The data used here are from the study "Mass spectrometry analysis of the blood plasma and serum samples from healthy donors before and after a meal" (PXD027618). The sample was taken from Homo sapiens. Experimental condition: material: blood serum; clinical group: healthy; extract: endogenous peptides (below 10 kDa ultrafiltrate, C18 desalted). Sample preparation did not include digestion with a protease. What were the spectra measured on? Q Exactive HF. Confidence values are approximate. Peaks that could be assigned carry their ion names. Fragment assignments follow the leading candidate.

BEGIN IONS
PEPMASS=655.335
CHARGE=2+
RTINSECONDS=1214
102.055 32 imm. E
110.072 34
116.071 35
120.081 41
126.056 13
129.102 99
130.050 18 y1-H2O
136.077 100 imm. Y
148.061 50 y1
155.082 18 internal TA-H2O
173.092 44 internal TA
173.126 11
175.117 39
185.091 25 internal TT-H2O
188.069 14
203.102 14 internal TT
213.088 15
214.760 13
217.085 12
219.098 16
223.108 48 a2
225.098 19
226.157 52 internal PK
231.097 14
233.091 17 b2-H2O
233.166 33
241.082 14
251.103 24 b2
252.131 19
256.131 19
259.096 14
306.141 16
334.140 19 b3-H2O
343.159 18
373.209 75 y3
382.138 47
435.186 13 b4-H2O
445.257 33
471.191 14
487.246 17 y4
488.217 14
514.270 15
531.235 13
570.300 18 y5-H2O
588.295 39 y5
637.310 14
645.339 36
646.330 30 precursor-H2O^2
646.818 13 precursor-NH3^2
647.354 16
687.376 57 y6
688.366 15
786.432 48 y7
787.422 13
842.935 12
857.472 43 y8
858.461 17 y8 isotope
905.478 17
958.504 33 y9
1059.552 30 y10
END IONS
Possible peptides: {"YSTTAVVTNPKE": 0.99}
Calculated mass: 1308.6561 Da | Cleavages seen: 9 of 11 | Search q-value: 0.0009 | Organism: Homo sapiens | Measured neutral mass: 1308.655 Da | Order not fixed by the main ion series: Y1-S2, P10-K11